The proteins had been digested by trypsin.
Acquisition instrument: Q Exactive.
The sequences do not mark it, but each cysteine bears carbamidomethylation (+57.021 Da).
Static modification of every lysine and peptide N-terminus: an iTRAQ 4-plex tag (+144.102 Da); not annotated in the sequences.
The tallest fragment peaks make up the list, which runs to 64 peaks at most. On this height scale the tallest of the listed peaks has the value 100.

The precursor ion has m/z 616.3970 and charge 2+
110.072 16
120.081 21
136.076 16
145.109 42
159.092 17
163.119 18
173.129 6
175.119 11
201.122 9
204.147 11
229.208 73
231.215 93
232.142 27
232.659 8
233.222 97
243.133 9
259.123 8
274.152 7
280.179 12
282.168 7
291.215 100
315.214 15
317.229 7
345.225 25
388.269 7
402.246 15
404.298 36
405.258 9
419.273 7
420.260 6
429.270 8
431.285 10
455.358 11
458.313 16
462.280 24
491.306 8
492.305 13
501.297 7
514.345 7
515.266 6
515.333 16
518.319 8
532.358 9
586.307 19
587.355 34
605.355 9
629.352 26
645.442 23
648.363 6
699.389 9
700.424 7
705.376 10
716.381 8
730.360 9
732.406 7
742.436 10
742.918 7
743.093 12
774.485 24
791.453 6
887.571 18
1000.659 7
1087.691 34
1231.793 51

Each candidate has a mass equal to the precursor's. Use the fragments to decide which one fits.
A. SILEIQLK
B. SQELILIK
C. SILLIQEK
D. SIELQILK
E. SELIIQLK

A.

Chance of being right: 99%
Annotation: 291.215 [y1 +K] | 404.298 [y2 +L] | 532.358 [y3 +Q] | 645.442 [y4 +I] | 774.485 [y5 +E] | 887.571 [y6 +L] | 1000.659 [y7 +I] | 232.142 [b1 +S] | 345.225 [b2 +I] | 458.313 [b3 +L] | 587.355 [b4 +E] | 514.345 [y3-H2O] | 515.333 [y3-NH3] | 204.147 [a1] | 317.229 [a2] | 1231.793 [prec] | 145.109 [cleaved tag]